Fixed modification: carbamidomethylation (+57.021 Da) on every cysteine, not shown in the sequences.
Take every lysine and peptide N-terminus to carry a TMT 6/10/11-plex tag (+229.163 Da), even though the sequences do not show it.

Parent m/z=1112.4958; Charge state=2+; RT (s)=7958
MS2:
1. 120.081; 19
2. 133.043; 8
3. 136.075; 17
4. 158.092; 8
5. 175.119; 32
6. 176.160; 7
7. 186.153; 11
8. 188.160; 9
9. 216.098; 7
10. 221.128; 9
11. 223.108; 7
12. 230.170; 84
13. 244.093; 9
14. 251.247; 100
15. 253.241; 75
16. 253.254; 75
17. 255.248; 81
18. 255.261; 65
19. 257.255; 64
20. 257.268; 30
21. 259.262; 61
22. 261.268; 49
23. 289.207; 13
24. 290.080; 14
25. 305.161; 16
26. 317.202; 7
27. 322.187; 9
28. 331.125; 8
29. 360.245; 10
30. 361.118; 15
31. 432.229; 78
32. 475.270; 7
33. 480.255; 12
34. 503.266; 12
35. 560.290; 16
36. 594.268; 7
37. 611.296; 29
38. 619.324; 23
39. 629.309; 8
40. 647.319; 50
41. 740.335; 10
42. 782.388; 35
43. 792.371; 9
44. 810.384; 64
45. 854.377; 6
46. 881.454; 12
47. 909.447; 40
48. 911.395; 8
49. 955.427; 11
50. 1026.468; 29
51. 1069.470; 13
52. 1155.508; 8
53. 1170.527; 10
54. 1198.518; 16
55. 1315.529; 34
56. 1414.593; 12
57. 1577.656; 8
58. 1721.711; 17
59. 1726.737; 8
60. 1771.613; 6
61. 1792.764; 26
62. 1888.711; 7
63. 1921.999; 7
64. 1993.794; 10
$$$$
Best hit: SDAGSYVCEATNEMGTFR [near certain]
PTMs: only the fixed ones
Monoisotopic mass: 2222.9775 Da
Precursor error: -0.2 ppm
Explained intensity: 56%
Bonds covered: 16 of 17
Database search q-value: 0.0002
Protein: Obscurin-RhoGEF (MGAL_10B050380, A0A8B6D3Z8)
Organism: Mytilus galloprovincialis
Measured neutral mass: 2222.977 Da
Identified fragments:
- 175.119: y1
- 322.187: y2
- 480.255: y4
- 611.296: y5
- 740.335: y6
- 854.377: y7
- 955.427: y8
- 1026.468: y9
- 1155.508: y10
- 1315.529: y11
- 1414.593: y12
- 1577.656: y13
- 1721.711: y15
- 1792.764: y16
- 317.202: b1
- 432.229: b2
- 503.266: b3
- 560.290: b4
- 647.319: b5
- 810.384: b6
- 909.447: b7
- 1069.470: b8
- 1198.518: b9
- 158.092: y1-NH3
- 305.161: y2-NH3
- 594.268: y5-NH3
- 629.309: b5-H2O
- 792.371: b6-H2O
- 1726.737: b14-H2O
- 289.207: a1
- 475.270: a3
- 619.324: a5
- 782.388: a6
- 881.454: a7
- 1170.527: a9
- 216.098: int TN
- 244.093: int NE
- 290.080: int CE
- 331.125: int DAGS
- 361.118: int CEA
- 120.081: imm. F
- 133.043: imm. C(cam)
- 136.075: imm. Y
- 230.170: tag ion

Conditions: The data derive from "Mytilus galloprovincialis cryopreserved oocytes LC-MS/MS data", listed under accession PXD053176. Species of origin: Mytilus galloprovincialis. Sample conditions: material: oocytes; multiplexed conditions: seawater control, DMSO 1.5 M, ethylene glycol 1.5 M, each cryoprotectant with flash freezing or monitored slow freezing; fraction: 3. The proteins had been digested by trypsin. The data come from LTQ Orbitrap Elite.